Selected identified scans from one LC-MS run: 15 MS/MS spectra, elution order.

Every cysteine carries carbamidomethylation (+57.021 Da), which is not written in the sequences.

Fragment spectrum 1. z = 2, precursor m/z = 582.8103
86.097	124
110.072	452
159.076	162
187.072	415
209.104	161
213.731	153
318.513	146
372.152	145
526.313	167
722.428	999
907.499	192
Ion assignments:
y6 722.43
Imm-H 110.07
b2 187.07
y9 907.50
y4 526.31
a2 159.08
b5 372.15
Imm-L/I 86.10
Candidate sequences: {"DAAGGAPVTLHR": "good, 90%"}

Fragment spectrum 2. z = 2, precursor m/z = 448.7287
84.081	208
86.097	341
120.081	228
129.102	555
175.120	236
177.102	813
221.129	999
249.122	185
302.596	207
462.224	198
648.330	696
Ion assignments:
a2 221.13
y6 648.33
y1 175.12
Imm-F 120.08
y4 462.22
b2 249.12
Candidate sequences: {"TFSVSAER": "good, 90%"}

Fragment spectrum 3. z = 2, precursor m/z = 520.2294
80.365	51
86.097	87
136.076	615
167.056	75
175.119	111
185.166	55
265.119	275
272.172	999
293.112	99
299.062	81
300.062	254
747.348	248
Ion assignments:
y2 272.17
Imm-Y 136.08
a2 265.12
y6 747.35
y1 175.12
b2 293.11
Imm-L/I 86.10
Candidate sequences: {"YESLCDPR": "good, 90%"}

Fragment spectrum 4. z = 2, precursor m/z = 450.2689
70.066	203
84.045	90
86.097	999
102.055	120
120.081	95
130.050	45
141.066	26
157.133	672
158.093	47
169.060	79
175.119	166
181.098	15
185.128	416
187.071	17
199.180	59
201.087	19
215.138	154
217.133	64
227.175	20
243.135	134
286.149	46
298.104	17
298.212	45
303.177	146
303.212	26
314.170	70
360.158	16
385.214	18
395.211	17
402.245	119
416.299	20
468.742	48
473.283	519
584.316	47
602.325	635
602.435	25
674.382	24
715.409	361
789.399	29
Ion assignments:
Imm-L/I 86.10
a2 157.13
y6 602.33
y5 473.28
b2 185.13
y7 715.41
y1 175.12
internal-IE-CO 215.14
y3 303.18
internal-IE 243.14
Imm-E 102.06
y4 402.25
Imm-E-H2O 84.05
internal-IEA 314.17
internal-LI-CO 199.18
y6-H2O 584.32
y1-NH3 158.09
y3-NH3 286.15
b3 298.21
internal-LI 227.18
internal-EA 201.09
Candidate sequences: {"ALIEAVGAR": "firm, 99%"}

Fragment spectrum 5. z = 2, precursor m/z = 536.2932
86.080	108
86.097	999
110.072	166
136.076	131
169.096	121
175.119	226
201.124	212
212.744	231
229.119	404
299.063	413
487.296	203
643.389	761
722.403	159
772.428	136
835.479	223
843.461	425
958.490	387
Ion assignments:
Imm-L/I 86.10
y6 643.39
y8 843.46
b2 229.12
y9 958.49
y1 175.12
a2 201.12
y4 487.30
y7 772.43
Candidate sequences: {"IDAEGVALQR": "good, 95%", "LDAEGVALQR": "speculative, 5%"}

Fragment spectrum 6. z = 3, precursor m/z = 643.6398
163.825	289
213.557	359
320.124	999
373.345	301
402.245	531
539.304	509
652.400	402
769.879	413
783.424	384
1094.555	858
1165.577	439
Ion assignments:
b3 320.12
y10 1094.56
y4 402.25
y5 539.30
y11 1165.58
y16++ 769.88
y6 652.40
y7 783.42
Candidate sequences: {"GDFASGASAASSHMIHGGIR": "good, 90%"}

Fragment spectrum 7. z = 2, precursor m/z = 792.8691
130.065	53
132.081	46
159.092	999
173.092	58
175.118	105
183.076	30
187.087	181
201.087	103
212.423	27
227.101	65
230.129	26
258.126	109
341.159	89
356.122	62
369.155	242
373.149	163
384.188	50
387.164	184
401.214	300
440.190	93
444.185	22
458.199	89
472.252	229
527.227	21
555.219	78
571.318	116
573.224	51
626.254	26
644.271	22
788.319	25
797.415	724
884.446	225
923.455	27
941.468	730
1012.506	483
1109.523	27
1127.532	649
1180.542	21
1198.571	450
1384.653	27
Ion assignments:
Imm-W 159.09
y9 941.47
y7 797.42
y11 1127.53
y10 1012.51
y12 1198.57
y3 401.21
b3-H2O 369.16
y4 472.25
y8 884.45
b3 387.16
internal-WAD 373.15
y5 571.32
y1 175.12
b2 201.09
b4-H2O 440.19
b4 458.20
b5-H2O 555.22
internal-PE 227.10
a2 173.09
b5 573.22
y3-NH3 384.19
b2-H2O 183.08
y11-H2O 1109.52
y13 1384.65
y9-H2O 923.46
b6-H2O 626.25
b8 788.32
internal-AWAD 444.19
b6 644.27
Candidate sequences: {"EAWADAGSPEVAPER": "firm, 99%"}

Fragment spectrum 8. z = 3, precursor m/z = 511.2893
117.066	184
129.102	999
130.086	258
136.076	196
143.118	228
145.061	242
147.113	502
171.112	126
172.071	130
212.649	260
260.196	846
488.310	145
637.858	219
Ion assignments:
y1-H2O 129.10
y2 260.20
y1 147.11
y1-NH3 130.09
b2 145.06
internal-GL-CO 143.12
y11++ 637.86
a2 117.07
y4 488.31
internal-NG 172.07
internal-GL 171.11
Candidate sequences: {"SGLNGMKDKLVELK": "good, 90%"}

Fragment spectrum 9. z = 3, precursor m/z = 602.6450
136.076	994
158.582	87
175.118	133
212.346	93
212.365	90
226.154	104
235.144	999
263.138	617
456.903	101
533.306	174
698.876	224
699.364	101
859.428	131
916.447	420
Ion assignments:
a2 235.14
Imm-Y 136.08
b2 263.14
y9 916.45
y14++ 698.88
y5 533.31
y1 175.12
y8 859.43
internal-PK 226.15
Candidate sequences: {"VYFPTGPKGPNDTGLSR": "good, 90%"}

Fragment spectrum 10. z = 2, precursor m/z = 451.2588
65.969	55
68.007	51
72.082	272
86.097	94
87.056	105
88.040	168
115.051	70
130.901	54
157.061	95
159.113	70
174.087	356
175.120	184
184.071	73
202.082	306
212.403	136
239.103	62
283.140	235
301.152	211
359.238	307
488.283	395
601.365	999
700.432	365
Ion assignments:
y5 601.37
y4 488.28
y6 700.43
a2 174.09
y3 359.24
b2 202.08
Imm-V 72.08
b3-H2O 283.14
b3 301.15
y1 175.12
a1 87.06
Imm-L/I 86.10
b2-H2O 184.07
Candidate sequences: {"NSVLEALR": "firm, 99%"}

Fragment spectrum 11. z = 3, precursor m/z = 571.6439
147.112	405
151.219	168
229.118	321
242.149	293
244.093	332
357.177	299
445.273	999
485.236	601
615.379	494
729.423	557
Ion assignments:
y5 445.27
b4 485.24
y8 729.42
y7 615.38
y1 147.11
internal-NE 244.09
internal-LD 229.12
internal-NEI 357.18
b2 242.15
Candidate sequences: {"LQNEILDASNGLGAAVK": "good, 90%"}

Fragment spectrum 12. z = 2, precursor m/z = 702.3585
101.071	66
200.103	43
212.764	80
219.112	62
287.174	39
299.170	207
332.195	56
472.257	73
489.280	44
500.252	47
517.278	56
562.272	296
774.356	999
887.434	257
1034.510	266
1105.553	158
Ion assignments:
y7 774.36
y5 562.27
y9 1034.51
y8 887.43
b3 299.17
y10 1105.55
Imm-Q 101.07
internal-AF 219.11
internal-AFI 332.20
b5 517.28
b5-NH3 500.25
a5 489.28
internal-QA 200.10
Candidate sequences: {"LGQAFIPDLGGCR": "good, 90%"}

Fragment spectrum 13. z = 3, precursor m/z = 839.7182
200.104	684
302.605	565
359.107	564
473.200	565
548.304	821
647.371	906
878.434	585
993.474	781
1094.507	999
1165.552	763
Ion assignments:
y11 1094.51
y7 647.37
y6 548.30
y10 993.47
y12 1165.55
internal-AQ 200.10
y9 878.43
b5 473.20
Candidate sequences: {"SDAQATAAFDVSSTATDCAVSAATAK": "good, 90%"}

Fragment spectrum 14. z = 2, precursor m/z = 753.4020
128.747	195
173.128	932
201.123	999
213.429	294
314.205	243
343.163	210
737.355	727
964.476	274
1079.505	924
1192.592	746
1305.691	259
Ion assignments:
b2 201.12
a2 173.13
y9 1079.51
y10 1192.59
y6 737.36
y8 964.48
y11 1305.69
b3 314.21
Candidate sequences: {"SLLLDNINADYVR": "good, 90%"}

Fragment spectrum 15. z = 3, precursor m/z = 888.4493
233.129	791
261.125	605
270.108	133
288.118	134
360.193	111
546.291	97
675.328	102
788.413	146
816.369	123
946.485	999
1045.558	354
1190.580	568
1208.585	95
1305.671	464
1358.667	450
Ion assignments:
y9 946.49
internal-PY-CO 233.13
internal-PY 261.13
b12 1190.58
y12 1305.67
b14 1358.67
y10 1045.56
y7 788.41
b3 288.12
b3-H2O 270.11
internal-PYV 360.19
y6 675.33
y5 546.29
Candidate sequences: {"DATLAAAKGEFDPAPYVGTLENEGVK": "good, 90%"}

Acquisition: Source organism: Microbacterium sp. Sample conditions: strain: Viu2A. Protease for the digest: trypsin. MS used: Q Exactive HF.